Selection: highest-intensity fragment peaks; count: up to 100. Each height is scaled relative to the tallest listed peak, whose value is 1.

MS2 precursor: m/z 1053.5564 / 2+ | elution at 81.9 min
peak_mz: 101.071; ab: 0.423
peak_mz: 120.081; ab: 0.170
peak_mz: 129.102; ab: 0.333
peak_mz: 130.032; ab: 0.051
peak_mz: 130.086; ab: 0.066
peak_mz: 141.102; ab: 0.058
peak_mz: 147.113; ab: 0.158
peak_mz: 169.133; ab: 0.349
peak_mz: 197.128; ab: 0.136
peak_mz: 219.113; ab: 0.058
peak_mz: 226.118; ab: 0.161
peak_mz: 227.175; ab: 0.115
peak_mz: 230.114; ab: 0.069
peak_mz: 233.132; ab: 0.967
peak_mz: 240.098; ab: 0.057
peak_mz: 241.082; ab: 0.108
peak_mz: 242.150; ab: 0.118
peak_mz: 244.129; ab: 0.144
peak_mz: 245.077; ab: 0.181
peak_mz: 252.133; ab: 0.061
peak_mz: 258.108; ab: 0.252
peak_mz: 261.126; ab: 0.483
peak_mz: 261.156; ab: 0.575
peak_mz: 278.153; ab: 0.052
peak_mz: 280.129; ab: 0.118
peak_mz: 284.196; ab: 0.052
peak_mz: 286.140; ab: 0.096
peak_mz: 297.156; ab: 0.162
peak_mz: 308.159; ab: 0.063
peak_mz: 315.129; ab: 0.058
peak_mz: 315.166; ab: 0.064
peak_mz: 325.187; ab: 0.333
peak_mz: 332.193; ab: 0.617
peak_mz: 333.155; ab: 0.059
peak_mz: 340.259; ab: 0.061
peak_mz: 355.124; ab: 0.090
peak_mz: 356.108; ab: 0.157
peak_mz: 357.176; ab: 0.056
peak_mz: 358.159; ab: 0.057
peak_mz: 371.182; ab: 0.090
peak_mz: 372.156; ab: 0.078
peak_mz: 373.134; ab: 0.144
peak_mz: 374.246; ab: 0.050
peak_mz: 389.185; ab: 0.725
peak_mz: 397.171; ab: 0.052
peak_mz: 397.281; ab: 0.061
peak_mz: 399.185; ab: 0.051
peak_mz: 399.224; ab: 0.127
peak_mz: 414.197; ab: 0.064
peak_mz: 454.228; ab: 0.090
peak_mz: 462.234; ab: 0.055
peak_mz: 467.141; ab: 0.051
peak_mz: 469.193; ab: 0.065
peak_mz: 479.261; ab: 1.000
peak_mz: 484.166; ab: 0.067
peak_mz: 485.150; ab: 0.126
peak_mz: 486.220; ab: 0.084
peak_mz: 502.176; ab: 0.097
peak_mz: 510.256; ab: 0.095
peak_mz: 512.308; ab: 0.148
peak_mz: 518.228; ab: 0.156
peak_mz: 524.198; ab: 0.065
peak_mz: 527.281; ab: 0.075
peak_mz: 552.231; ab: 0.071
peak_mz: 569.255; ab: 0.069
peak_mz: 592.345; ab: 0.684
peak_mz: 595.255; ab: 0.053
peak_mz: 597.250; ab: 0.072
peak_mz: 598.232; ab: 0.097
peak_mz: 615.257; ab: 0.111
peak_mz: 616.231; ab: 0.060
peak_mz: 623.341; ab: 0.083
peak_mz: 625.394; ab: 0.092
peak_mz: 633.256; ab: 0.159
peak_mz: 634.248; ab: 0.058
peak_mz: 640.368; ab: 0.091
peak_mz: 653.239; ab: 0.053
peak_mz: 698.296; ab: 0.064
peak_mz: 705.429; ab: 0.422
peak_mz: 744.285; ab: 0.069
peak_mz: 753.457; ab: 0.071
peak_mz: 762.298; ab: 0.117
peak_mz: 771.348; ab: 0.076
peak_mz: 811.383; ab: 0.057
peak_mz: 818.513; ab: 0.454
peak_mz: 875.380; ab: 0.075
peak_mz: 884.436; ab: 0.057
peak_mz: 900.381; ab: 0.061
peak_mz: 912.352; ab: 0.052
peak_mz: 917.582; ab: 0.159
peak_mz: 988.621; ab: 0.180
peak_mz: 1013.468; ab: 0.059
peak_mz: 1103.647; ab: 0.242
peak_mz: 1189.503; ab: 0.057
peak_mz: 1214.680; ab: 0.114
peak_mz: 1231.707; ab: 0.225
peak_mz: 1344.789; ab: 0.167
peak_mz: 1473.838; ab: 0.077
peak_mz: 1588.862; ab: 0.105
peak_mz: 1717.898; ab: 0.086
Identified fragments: 147.113 = y1 +K, 261.156 = y2 +N, 332.193 = y3 +A, 479.261 = y4 +F, 592.345 = y5 +L, 705.429 = y6 +L, 818.513 = y7 +L, 917.582 = y8 +V, 988.621 = y9 +A, 1103.647 = y10 +D, 1231.707 = y11 +Q, 1344.789 = y12 +L, 1473.838 = y13 +E, 1588.862 = y14 +D, 1717.898 = y15 +E, 261.126 = b2 +M(+15.99)L, 389.185 = b3 +Q, 518.228 = b4 +E, 633.256 = b5 +D, 762.298 = b6 +E, 875.380 = b7 +L, 1189.503 = b10 +QDA, 129.102 = y1-H2O, 130.086 = y1-NH3, 244.129 = y2-NH3, 315.166 = y3-NH3, 462.234 = y4-NH3, 1214.680 = y11-NH3, 197.128 = b2-CH4SO, 325.187 = b3-CH4SO, 372.156 = b3-NH3, 454.228 = b4-CH4SO, 569.255 = b5-CH4SO, 616.231 = b5-NH3, 698.296 = b6-CH4SO, 744.285 = b6-H2O, 811.383 = b7-CH4SO, 233.132 = a2, 219.113 = internal FA, 227.175 = internal LL, 230.114 = internal QE-CO, 240.098 = internal QE-H2O, 242.150 = internal LQ, 245.077 = internal ED, 258.108 = internal QE, 284.196 = internal AVL, 286.140 = internal DAV, 315.129 = internal QDA, 333.155 = internal FAN, 340.259 = internal LLL, 355.124 = internal QED-H2O, 357.176 = internal LQD, 358.159 = internal DEL, 373.134 = internal QED, 374.246 = internal LLF, 397.281 = internal AVLL, 399.224 = internal DAVL, 414.197 = internal QDAV, 486.220 = internal LQED, 502.176 = internal QEDE, 101.071 = immonium Q, 120.081 = immonium F
Candidate peptides: {"M(+15.99)LQEDELQDAVLLLFANK": "strong, 90%"}
PTMs: oxidation on M1
Elemental formula: C93H152N22O31S
Precursor error: +12.7 ppm
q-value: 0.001
Organism: Sus scrofa

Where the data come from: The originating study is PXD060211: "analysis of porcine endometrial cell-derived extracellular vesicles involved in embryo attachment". The biological source of the sample is Sus scrofa domesticus. Conditions of this sample: strain: primary endometrial cells; material: extracellular vesicles from cell culture medium; medium: DMEM without fetal bovine serum. For digestion, trypsin was used. Spectrometer: Q Exactive.